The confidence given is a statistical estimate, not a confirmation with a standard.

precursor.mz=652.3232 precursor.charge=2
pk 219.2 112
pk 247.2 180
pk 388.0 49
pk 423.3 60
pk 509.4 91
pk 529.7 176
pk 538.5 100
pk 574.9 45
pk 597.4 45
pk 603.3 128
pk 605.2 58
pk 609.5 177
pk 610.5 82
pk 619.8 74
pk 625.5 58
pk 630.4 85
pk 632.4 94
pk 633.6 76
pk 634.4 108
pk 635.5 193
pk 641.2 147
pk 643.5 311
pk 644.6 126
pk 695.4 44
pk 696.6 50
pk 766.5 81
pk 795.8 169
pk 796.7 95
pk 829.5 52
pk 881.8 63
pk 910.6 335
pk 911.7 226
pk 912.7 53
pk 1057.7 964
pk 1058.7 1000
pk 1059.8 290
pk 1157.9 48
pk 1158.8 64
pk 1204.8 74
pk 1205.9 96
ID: VFFDWADYLK, very strong
Molecular formula: C66H86N12O16; Mass error: +2.6 ppm; Matched intensity: 55%; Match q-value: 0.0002; Precursor neutral mass: 1302.632 Da
Peak identities: 219.2 a2 | 247.2 b2 | 423.3 y3 | 509.4 b4 | 529.7 y8++ | 538.5 y4 | 603.3 y9++ | 609.5 y5 | 610.5 y5 isotope | 643.5 precursor-H2O++ | 695.4 b5 | 766.5 b6 | 795.8 y6 | 796.7 y6 isotope | 910.6 y7 | 911.7 y7 isotope | 1057.7 y8 | 1157.9 b9 | 1204.8 y9

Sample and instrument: The sample derives from Selaginella moellendorffii. Sample details: run type: fraction series; material: green tissue; extract: native protein extract, size exclusion chromatography; fraction: SEC fraction 04. The digestion used trypsin. MS/MS acquired on Orbitrap Fusion Lumos. Fragments were measured at unit resolution, so match them within 0.5 m/z.